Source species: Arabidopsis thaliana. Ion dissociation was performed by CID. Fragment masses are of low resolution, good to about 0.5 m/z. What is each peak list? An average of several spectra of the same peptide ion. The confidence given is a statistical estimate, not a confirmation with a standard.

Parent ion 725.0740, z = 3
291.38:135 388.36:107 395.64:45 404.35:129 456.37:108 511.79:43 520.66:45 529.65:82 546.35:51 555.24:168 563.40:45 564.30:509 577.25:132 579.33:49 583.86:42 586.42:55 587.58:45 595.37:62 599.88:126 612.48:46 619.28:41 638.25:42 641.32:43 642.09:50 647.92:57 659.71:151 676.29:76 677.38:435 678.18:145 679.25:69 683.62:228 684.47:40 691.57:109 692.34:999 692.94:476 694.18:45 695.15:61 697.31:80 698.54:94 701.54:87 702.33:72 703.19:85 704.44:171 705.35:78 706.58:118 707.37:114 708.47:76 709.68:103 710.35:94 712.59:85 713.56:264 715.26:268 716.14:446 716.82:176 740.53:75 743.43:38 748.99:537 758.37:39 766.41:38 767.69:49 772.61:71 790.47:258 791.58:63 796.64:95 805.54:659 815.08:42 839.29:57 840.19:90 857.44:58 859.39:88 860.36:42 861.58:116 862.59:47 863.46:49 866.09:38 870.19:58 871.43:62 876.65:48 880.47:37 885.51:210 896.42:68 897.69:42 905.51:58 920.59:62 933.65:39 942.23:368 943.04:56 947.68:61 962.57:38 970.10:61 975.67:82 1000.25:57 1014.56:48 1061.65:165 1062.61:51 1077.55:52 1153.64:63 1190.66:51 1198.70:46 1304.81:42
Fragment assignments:
* 291.38 = y1
* 404.35 = y2
* 456.37 = b3
* 555.24 = b4
* 564.30 = y3
* 599.88 = b10²⁺
* 612.48 = b5
* 677.38 = y4
* 678.18 = y4+i
* 683.62 = b12-H2O²⁺
* 692.34 = b12²⁺
* 698.54 = a6
* 748.99 = b13²⁺
* 790.47 = y5
* 791.58 = y5+i
* 796.64 = b14-H2O²⁺
* 805.54 = b14²⁺
* 859.39 = y14²⁺
* 861.58 = y6
* 862.59 = y6+i
* 885.51 = b15²⁺
* 942.23 = b16²⁺
* 975.67 = y7
* 1190.66 = y9
* 1198.70 = b10
Possible peptides:
* (+144.10)-VLVVGNPC(+57.02)NTNALIC(+57.02)LK(+144.10), probability 99%
PTMs: an iTRAQ 4-plex tag on the N-terminus, carbamidomethylation on C8, carbamidomethylation on C15 and an iTRAQ 4-plex tag on K17; Formula: C89[13C]6H165N25[15N]2O26S2; Backbone bonds with an ion: 11 of 16; Source protein: Malate dehydrogenase [NADP], chloroplastic (At5g58330, Q8H1E2); Location: 221-237; Organism: Arabidopsis thaliana